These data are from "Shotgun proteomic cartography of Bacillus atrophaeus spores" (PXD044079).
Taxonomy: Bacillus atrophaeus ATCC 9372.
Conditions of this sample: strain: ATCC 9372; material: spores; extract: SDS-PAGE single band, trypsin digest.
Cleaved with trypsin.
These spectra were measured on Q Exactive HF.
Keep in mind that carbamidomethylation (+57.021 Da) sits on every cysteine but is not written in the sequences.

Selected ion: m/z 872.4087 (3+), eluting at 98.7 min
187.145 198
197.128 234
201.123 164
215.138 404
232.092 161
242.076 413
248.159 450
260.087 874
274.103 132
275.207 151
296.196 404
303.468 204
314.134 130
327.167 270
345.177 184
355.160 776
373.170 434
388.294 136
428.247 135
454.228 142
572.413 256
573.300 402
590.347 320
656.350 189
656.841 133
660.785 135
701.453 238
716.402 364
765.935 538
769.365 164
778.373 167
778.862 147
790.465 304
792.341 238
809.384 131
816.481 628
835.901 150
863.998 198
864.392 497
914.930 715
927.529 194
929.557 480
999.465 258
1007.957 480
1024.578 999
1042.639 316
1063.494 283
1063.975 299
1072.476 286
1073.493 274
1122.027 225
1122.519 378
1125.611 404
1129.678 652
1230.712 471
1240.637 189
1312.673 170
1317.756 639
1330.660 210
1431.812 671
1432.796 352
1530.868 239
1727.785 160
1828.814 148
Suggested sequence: DGSIVEWTGDEDADTPHSITQITK
Conf.: firm, 99%
Competing matches: none close
Source protein: YncI copper-binding domain-containing protein (BATR1942_20680, A0ABM5M4G1)
Location: 131-154
Protein's organism: Bacillus atrophaeus
Observed mass: 2614.204 Da
Residues whose order the peaks leave open: D1-S3, E11-D12, S18-I19, Q21-I22, T23-K24
Peak identities: 1024.578 y9; 260.087 b3; 355.160 b4-18; 914.930 y17^2+; 864.392 y16^2+; 1007.957 y18^2+; 248.159 y2; 373.170 b4; 242.076 b3-18; 215.138 internal IT; 1125.611 y10; 590.347 y5; 790.465 y7; 1063.975 b20^2+; 1072.476 y19^2+; 1063.494 y19-18^2+; 999.465 y18-17^2+; 197.128 internal IT-18; 1122.027 y20^2+; 187.145 internal IT-28; 927.529 y8; 656.350 y12^2+; 1240.637 y11; 345.177 a4; 778.373 y14^2+; 769.365 b7-18; 201.123 internal SI; 232.092 a3; 1727.785 y16; 835.901 y15^2+; 454.228 b5-18; 274.103 internal TGD; 314.134 internal DTP